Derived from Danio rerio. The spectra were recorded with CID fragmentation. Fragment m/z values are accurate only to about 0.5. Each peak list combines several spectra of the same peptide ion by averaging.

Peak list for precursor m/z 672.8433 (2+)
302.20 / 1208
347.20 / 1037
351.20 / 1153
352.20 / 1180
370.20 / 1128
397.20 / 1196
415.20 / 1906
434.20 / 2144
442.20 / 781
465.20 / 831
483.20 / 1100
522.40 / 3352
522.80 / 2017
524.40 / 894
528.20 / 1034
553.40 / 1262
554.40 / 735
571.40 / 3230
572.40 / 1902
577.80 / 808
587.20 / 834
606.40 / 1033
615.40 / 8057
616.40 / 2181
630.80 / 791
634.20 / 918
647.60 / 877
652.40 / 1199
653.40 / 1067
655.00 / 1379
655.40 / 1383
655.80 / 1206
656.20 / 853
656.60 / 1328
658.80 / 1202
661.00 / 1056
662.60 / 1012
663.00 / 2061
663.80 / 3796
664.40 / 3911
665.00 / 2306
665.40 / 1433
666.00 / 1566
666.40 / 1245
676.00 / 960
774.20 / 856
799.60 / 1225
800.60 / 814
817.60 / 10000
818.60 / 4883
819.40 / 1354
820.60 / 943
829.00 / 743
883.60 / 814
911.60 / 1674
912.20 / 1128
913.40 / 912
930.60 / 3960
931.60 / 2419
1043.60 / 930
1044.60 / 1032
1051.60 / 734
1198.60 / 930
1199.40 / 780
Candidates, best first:
#1 DGELLFVHSAEK	99%
Elemental formula: C60H93N15O20
Peaks accounted for: 302.20 -> b3 | 347.20 -> y3 | 397.20 -> b4-H2O | 415.20 -> b4 | 434.20 -> y4 | 522.40 -> y9++ | 528.20 -> b5 | 553.40 -> y5-H2O | 571.40 -> y5 | 587.20 -> y10++ | 615.40 -> y11++ | 652.40 -> y6-H2O | 663.80 -> prec-H2O++ | 817.60 -> y7 | 818.60 -> y7 isotope | 911.60 -> b8 | 930.60 -> y8 | 931.60 -> y8 isotope | 1043.60 -> y9 | 1051.60 -> b10-H2O | 1198.60 -> b11 | 1199.40 -> b11 isotope